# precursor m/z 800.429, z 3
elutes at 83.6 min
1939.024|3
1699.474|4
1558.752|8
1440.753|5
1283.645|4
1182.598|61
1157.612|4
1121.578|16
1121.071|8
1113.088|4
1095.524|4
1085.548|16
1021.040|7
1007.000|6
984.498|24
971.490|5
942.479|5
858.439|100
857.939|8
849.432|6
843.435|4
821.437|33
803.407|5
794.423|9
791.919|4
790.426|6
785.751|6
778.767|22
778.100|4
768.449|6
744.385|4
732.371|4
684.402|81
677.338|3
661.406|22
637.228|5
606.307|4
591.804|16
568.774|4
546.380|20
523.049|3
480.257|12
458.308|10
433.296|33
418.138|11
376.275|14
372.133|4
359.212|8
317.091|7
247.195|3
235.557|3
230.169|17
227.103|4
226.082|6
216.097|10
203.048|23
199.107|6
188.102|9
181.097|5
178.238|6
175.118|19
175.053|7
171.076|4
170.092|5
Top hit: (tmt)-EAGTSGARPSVSGTLDPEALVR, high
Theoretical neutral mass: 2398.2655 Da
Cleavages seen: 10 of 21
Neutral mass: 2398.265 Da
Order not fixed by the main ion series: A2-G6, P9-V11, S12-T14, L15-D16, P17-E18, L20-V21
Interpreted peaks: y1 (175.118), int(SGA) (216.097), cleaved tag (230.169), b1 (359.212), y4 (458.308), b8++ (480.257), y6 (684.402), b6 (732.371), b14++ (744.385), y15-NH3++ (790.426), b15-H2O++ (791.919), p-H2O+++ (794.423), b7 (803.407), b16-H2O++ (849.432), b16++ (858.439), b8-NH3 (942.479), b18++ (971.490), b19++ (1007.000), y21++ (1021.040), b21++ (1113.088), y11 (1157.612), y14 (1440.753)

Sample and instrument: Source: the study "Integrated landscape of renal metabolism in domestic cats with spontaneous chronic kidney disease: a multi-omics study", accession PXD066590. Species: Felis catus. The sample: material: kidney cortex. Enzymatic digestion was performed using trypsin. The peptides were measured on Orbitrap Fusion Lumos.